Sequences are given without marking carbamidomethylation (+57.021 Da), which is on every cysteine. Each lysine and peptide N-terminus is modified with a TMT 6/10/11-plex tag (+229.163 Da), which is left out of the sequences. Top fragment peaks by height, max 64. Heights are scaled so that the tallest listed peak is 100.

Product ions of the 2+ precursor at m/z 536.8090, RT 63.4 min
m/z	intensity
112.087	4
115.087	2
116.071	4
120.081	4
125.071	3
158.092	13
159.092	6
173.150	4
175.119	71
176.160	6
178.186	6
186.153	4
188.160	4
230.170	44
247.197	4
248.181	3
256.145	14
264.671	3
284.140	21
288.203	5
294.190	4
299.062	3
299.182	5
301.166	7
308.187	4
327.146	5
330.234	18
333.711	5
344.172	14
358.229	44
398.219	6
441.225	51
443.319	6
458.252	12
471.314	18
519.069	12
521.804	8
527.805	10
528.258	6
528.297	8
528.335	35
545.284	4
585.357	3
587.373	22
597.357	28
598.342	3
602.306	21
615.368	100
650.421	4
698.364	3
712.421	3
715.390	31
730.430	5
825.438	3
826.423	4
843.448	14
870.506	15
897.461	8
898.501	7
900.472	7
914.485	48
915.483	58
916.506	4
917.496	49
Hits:
  QLGSPWR - more likely than not
  QIGSPWR - less likely
Precursor neutral mass: 1071.603 Da
Assigned peaks, taking the likeliest candidate: 175.119 -> y(1), 458.252 -> y(3), 545.284 -> y(4), 602.306 -> y(5), 715.390 -> y(6), 358.229 -> b(1), 471.314 -> b(2), 528.335 -> b(3), 615.368 -> b(4), 712.421 -> b(5), 898.501 -> b(6), 158.092 -> y(1)-NH3, 344.172 -> y(2)-NH3, 441.225 -> y(3)-NH3, 528.258 -> y(4)-NH3, 698.364 -> y(6)-NH3, 597.357 -> b(4)-H2O, 598.342 -> b(4)-NH3, 330.234 -> a(1), 443.319 -> a(2), 587.373 -> a(4), 870.506 -> a(6), 527.805 -> precursor-H2O 2+, 528.297 -> precursor-NH3 2+, 256.145 -> internal-PW-CO, 284.140 -> internal-PW, 112.087 -> imm(R-NH3), 159.092 -> imm(W), 230.170 -> tag ion

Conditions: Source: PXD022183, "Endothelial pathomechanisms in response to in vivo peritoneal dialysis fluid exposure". organism=Homo sapiens. The digestion used trypsin. Spectra were recorded on Q Exactive using HCD fragmentation.